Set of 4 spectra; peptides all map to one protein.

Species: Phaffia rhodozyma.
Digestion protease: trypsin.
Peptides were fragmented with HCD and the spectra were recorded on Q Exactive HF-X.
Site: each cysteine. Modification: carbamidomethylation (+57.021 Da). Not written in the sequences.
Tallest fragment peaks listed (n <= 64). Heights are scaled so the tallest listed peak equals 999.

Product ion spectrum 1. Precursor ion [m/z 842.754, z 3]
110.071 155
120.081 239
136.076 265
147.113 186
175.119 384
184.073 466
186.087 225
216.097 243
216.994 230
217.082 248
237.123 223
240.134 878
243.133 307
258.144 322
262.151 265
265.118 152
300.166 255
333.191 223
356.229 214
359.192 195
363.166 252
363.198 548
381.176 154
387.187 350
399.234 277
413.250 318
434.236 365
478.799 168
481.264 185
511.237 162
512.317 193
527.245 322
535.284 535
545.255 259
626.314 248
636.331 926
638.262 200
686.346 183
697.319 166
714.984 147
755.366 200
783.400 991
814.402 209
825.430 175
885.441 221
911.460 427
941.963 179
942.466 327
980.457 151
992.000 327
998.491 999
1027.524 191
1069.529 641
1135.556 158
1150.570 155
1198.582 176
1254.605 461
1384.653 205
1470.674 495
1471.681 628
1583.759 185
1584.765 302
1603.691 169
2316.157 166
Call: GSIESAVGK(gg)ISEGQASQFTTATSR
ID confidence: 0.99
Ions assigned:
m/z 120.081: imm F
m/z 175.119: y1
m/z 186.087: internal GQ
m/z 216.097: internal SQ
m/z 217.082: internal ES
m/z 240.134: b3-H2O
m/z 243.133: internal IE
m/z 258.144: b3
m/z 262.151: y2
m/z 300.166: internal GK(gg)
m/z 356.229: internal K(gg)I
m/z 359.192: a4
m/z 363.166: internal SQF
m/z 363.198: y3
m/z 387.187: b4
m/z 399.234: internal VGK(gg)
m/z 413.250: internal GK(gg)I
m/z 434.236: y4
m/z 512.317: internal VGK(gg)I
m/z 527.245: b6-H2O
m/z 535.284: y5
m/z 545.255: b6
m/z 626.314: b7-H2O
m/z 636.331: y6
m/z 783.400: y7
m/z 911.460: y8
m/z 941.963: y17²⁺
m/z 942.466: y17²⁺ 13C
m/z 998.491: y9
m/z 1069.529: y10
m/z 1254.605: y12
m/z 1470.674: y14
m/z 1471.681: y14 13C
m/z 1583.759: y15
m/z 1584.765: y15 13C

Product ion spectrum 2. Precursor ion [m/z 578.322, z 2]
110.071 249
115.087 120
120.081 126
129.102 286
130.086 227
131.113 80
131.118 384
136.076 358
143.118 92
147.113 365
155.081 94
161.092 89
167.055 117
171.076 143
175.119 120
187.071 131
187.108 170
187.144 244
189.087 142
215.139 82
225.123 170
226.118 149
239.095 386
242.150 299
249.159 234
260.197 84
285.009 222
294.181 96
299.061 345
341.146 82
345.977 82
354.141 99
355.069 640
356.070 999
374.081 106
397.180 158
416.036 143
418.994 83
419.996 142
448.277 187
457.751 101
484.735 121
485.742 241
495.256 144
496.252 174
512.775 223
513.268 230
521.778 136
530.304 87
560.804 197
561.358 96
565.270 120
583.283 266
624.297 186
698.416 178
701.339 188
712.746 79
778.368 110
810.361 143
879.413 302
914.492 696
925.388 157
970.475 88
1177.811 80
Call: LQSEHLSTLK
ID confidence: 0.99
Ions assigned:
m/z 110.071: imm H
m/z 129.102: y1-H2O
m/z 130.086: y1-NH3
m/z 147.113: y1
m/z 225.123: b2-NH3
m/z 242.150: b2
m/z 260.197: y2
m/z 354.141: internal SEH
m/z 448.277: y4
m/z 457.751: y8²⁺
m/z 512.775: y9-H2O²⁺
m/z 513.268: y9-NH3²⁺
m/z 521.778: y9²⁺
m/z 561.358: y5
m/z 698.416: y6
m/z 778.368: b7-NH3
m/z 879.413: b8-NH3
m/z 914.492: y8

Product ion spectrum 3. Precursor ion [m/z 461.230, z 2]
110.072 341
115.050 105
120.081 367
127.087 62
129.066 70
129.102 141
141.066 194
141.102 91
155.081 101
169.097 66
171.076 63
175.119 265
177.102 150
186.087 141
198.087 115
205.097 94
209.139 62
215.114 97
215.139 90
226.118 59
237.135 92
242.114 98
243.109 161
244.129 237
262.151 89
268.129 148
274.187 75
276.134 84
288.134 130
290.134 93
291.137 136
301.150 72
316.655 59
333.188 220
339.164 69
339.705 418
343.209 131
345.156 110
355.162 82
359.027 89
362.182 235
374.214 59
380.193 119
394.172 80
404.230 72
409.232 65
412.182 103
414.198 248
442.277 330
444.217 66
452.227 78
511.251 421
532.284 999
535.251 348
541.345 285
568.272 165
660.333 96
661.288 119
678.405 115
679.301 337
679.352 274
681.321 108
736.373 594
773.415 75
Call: GGAGFAQASR
ID confidence: 0.99
Ions assigned:
m/z 115.050: b2
m/z 120.081: imm F
m/z 175.119: y1
m/z 186.087: b3
m/z 215.114: a4
m/z 243.109: b4
m/z 262.151: y2
m/z 276.134: internal AGF
m/z 333.188: y3
m/z 444.217: y4-NH3
m/z 452.227: p-H2O²⁺
m/z 532.284: y5
m/z 679.352: y6
m/z 736.373: y7
Likely interfering peptide: IEHVVPAR (2+, m/z 460.77): y3 343.209, b3 380.193, y4 442.277, y5 541.345, y6 678.405

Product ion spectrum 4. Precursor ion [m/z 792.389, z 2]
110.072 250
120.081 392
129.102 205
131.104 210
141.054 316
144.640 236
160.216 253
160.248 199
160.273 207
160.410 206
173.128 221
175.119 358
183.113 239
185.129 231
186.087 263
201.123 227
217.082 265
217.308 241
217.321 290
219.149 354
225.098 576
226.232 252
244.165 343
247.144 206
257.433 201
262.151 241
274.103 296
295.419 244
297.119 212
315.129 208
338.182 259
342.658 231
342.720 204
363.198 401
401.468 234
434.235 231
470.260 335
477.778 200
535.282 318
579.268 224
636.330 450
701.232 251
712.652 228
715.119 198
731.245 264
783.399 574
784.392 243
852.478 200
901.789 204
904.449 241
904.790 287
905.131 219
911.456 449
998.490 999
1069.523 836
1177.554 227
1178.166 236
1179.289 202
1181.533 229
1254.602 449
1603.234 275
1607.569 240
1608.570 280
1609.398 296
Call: ISEGQASQFTTATSR
ID confidence: 0.99
Ions assigned:
m/z 120.081: imm F
m/z 173.128: a2
m/z 175.119: y1
m/z 183.113: b2-H2O
m/z 201.123: b2
m/z 262.151: y2
m/z 274.103: internal SEG
m/z 297.119: internal EGQ-H2O
m/z 315.129: internal EGQ
m/z 363.198: y3
m/z 434.235: y4
m/z 535.282: y5
m/z 636.330: y6
m/z 783.399: y7
m/z 911.456: y8
m/z 998.490: y9
m/z 1069.523: y10
m/z 1254.602: y12

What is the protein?
RNA polymerase II degradation factor 1 (A0A0F7SML3).

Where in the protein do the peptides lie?
LQSEHLSTLK (5-14), GSIESAVGKISEGQASQFTTATSR (34-57), ISEGQASQFTTATSR (43-57), GGAGFAQASR (108-117).

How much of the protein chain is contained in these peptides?
covered=44; length=1043 residues; coverage=4%